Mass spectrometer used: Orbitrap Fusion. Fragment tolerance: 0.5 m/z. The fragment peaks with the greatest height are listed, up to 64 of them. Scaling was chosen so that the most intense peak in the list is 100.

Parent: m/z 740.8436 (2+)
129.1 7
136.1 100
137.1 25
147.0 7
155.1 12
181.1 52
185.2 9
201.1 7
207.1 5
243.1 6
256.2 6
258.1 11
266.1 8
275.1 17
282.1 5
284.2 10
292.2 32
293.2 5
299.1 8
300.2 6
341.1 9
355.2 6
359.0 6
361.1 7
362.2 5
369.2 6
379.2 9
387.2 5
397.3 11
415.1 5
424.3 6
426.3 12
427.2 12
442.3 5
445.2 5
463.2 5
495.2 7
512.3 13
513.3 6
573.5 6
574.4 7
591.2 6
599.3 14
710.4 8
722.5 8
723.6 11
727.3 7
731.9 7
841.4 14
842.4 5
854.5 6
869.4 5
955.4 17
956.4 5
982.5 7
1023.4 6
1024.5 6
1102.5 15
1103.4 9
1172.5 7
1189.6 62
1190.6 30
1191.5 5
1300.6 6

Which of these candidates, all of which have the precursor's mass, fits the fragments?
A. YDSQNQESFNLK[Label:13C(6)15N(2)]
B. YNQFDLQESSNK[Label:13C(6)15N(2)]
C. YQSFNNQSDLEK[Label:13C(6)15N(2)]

YQSFNNQSDLEK[Label:13C(6)15N(2)], option C. Matched b and y ions stand at 1 for A, 1 for B and 12 for C.

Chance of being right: 0.99
Ions assigned:
y1 155.1
y2 284.2
y3 397.3
y4 512.3
y5 599.3
y6 727.3
y7 841.4
y8 955.4
y9 1102.5
y10 1189.6
b2 292.2
b3 379.2
y2-H2O 266.1
y4-NH3 495.2
y6-NH3 710.4
y10-NH3 1172.5
y11-NH3 1300.6
b2-NH3 275.1
b3-H2O 361.1
a7 854.5
precursor-H2O++ 731.9
y4 iso1 513.3
y7 iso1 842.4
y8 iso1 956.4
y9 iso1 1103.4
y10 iso1 1190.6